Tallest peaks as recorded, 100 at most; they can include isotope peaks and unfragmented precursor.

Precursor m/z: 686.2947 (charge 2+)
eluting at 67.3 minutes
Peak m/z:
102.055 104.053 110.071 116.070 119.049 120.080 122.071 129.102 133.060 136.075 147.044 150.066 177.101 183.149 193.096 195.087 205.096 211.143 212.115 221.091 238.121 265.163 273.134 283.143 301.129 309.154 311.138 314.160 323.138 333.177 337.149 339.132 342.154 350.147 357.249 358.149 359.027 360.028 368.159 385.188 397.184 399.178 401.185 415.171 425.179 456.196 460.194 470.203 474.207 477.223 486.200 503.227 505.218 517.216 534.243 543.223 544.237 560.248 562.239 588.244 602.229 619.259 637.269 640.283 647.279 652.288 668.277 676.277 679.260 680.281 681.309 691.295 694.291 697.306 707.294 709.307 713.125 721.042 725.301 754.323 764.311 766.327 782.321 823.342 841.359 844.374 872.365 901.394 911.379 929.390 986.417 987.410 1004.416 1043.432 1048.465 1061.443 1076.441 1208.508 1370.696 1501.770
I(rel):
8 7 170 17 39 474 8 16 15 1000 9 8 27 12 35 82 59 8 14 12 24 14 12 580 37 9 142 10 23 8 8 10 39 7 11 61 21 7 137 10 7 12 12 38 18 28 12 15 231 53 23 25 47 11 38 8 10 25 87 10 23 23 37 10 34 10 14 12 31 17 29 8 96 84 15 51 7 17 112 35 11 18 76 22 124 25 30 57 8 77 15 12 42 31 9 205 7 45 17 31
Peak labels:
133.06	y2
337.15	y4
474.21	y5
637.27	y6
694.29	y7
841.36	y8
1004.42	y9
1061.44	y10
1208.51	y11
311.14	b2
368.16	b3
350.15	b3-H2O
283.14	a2
177.10	internal FG-CO
193.10	internal GY-CO
195.09	internal HG
205.10	internal FG
221.09	internal GY
273.13	internal YH-CO
301.13	internal YH
342.15	internal HGF
358.15	internal GYH
399.18	internal HGFG
415.17	internal GYHG
425.18	internal GYFG
505.22	internal FGYH
110.07	H immonium
120.08	F immonium
136.08	Y immonium
Plausible peptides: {"YFGYFGYHGFGG": "almost certain"}
PTMs: none; Formula: C70H78N14O16; Cleavages seen: 9 of 11; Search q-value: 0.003; Taxon: Homo sapiens; Observed mass: 1370.575 Da; Stretches of unproven order: G9-F10

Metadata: In terms of species, the sample is from Homo sapiens. Sample conditions: material: tooth enamel (archaeological remains). The spectra come from peptides that were not subjected to protease digestion. Acquisition was done on Q Exactive.